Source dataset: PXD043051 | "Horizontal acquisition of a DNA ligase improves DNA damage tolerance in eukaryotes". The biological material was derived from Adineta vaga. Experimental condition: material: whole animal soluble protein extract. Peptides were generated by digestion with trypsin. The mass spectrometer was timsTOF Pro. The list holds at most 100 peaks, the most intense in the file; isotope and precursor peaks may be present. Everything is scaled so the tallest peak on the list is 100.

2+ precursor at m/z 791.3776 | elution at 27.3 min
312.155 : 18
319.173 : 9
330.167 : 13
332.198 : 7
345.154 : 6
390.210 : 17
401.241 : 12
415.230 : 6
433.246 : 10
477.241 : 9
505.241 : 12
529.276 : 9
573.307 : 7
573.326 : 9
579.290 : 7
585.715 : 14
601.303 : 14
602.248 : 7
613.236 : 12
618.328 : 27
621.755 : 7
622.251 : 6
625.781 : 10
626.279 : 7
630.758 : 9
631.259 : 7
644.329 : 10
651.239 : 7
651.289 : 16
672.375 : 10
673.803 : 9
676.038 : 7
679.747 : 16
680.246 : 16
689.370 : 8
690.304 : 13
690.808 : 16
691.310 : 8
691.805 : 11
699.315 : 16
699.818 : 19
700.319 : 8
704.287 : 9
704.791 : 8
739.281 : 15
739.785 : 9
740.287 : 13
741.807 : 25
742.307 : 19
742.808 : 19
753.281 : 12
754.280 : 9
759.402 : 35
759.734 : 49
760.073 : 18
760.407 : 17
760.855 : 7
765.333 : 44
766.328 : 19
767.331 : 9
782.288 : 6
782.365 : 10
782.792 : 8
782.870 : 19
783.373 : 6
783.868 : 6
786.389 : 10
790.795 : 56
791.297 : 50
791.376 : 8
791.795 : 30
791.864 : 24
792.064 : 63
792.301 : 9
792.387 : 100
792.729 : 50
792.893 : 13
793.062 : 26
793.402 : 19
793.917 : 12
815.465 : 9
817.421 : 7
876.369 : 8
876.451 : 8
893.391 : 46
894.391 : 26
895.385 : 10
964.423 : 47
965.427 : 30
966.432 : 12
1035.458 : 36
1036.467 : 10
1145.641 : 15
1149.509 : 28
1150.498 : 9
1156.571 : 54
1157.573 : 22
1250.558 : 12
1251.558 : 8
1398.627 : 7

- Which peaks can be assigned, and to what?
  - y3, 319.173
- y4, 390.210
- y6, 651.289
- y7, 765.333
- y8, 893.391
- y9, 964.423
- y10, 1035.458
- y11, 1149.509
- y12, 1250.558
- y12++, 625.781
- y13++, 699.315
- b3, 332.198
- b4, 433.246
- b6, 618.328
- b7, 689.370
- b8, 817.421
- y8-NH3, 876.369
- y13-H2O++, 690.304
- y13-NH3++, 690.808
- b4-H2O, 415.230
- b5-H2O, 529.276
- b6-NH3, 601.303
- prec-H2O++, 782.365
- prec-NH3++, 782.870
- prec++, 791.376
- y12++ isotope, 626.279
- y13-NH3++ isotope, 691.310
- y13-NH3++ 2nd isotope, 691.805
- y13++ isotope, 699.818
- y13++ 2nd isotope, 700.319
- prec-NH3++ isotope, 783.373
- prec-NH3++ 2nd isotope, 783.868
- y8 isotope, 894.391
- y9 isotope, 965.427
- y9 2nd isotope, 966.432
- y10 isotope, 1036.467
- y12 isotope, 1251.558

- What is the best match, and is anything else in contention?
  * AIFTNAAQNC[Carbamidomethyl]TAGSR (very high)

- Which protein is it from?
  Aldehyde dehydrogenase domain-containing protein (EDS130_LOCUS2973, A0A813QAK7, Adineta ricciae), residues 305 to 319; it is shared, with other genes numbering 18.

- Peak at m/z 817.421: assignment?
  The signal at m/z 817.421 is annotated b8: the first 8 residues (AIFTNAAQ), charge 1+.

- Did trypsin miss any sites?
  Missed cleavages: none.

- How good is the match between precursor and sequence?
  Error +2.6 ppm vs. calculated m/z 791.3755.